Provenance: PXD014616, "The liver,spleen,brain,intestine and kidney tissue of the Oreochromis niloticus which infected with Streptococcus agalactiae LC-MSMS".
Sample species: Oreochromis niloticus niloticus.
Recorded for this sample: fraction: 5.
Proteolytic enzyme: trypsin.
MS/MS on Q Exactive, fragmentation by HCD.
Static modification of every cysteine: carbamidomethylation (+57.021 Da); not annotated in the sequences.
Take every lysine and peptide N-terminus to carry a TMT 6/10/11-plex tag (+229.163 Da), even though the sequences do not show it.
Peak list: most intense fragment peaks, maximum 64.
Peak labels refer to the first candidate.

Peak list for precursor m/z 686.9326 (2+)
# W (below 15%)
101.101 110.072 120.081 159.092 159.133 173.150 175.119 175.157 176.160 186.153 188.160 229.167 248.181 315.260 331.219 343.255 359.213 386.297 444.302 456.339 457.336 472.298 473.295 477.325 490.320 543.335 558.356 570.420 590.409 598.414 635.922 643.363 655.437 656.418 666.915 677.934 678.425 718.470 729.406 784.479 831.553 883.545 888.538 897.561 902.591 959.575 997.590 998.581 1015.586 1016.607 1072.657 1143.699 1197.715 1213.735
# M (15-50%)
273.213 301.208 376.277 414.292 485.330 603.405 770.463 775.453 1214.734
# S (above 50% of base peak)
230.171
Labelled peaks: 376.28 -> y1, 490.32 -> y2, 603.41 -> y3, 775.45 -> y5, 888.54 -> y6, 959.58 -> y7, 1072.66 -> y8, 301.21 -> b1, 414.29 -> b2, 485.33 -> b3, 598.41 -> b4, 655.44 -> b5, 770.46 -> b6, 883.55 -> b7, 997.59 -> b8, 473.30 -> y2-NH3, 273.21 -> a1, 386.30 -> a2, 457.34 -> a3, 570.42 -> a4, 677.93 -> precursor-H2O 2+, 678.43 -> precursor-NH3 2+, 230.17 -> cleaved tag
Sequence: ALALGDLNK
How sure: 99%
PTMs: only the fixed ones; Monoisotopic mass: 1371.8491 Da; Precursor error: +1.1 ppm; Bonds covered: 8 of 8; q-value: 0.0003; Organism: Oreochromis niloticus; Precursor neutral mass: 1371.851 Da; Residues the ladder does not order: none